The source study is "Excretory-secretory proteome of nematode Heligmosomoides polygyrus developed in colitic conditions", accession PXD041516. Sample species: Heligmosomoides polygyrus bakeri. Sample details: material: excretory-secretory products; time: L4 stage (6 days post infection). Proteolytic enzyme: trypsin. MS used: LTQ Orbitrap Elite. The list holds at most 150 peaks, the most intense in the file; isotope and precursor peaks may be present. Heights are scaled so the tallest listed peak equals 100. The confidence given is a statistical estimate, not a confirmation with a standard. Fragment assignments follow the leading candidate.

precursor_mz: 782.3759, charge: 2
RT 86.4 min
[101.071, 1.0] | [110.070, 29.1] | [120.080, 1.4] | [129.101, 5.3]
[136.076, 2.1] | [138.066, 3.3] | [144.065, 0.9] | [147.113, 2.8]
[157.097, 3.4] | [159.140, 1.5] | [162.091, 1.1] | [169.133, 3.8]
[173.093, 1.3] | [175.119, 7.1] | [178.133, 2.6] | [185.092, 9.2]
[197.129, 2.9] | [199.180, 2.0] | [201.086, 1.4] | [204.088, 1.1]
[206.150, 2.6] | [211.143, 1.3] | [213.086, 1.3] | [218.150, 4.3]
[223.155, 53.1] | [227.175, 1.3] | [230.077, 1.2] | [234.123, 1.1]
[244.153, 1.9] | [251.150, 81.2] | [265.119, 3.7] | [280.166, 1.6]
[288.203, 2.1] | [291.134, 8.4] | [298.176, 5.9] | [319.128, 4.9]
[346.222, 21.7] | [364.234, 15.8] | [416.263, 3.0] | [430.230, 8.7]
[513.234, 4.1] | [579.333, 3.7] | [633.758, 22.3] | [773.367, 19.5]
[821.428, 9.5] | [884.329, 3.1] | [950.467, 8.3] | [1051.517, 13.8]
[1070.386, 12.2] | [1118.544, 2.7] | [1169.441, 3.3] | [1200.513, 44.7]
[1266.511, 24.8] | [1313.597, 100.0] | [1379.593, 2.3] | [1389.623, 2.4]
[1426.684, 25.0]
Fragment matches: 101.071 imm(Q); 110.070 imm(H); 136.076 imm(Y); 175.119 y1; 199.180 internal LL-28; 223.155 a2; 227.175 internal LL; 251.150 b2; 288.203 y2; 346.222 b3-18; 364.234 b3; 416.263 y3; 513.234 b4; 773.367 parent-18^2; 821.428 y6; 950.467 y7; 1051.517 y8; 1200.513 y9; 1313.597 y10; 1389.623 b11; 1426.684 y11
Assignment: HLLC(mmts)TENQYQLR (confidence 0.99)
Modifications: methylthio (MMTS) blocking on C4
Chemical formula: C66H106N20O20S2
Monoisotopic mass: 1562.7334 Da
Explained intensity: 73%
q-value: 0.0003
Protein: Annexin (HPBE_LOCUS16847, A0A3P8E4E5)
Location: 146-157
Taxon: Heligmosomoides polygyrus
Measured neutral mass: 1562.737 Da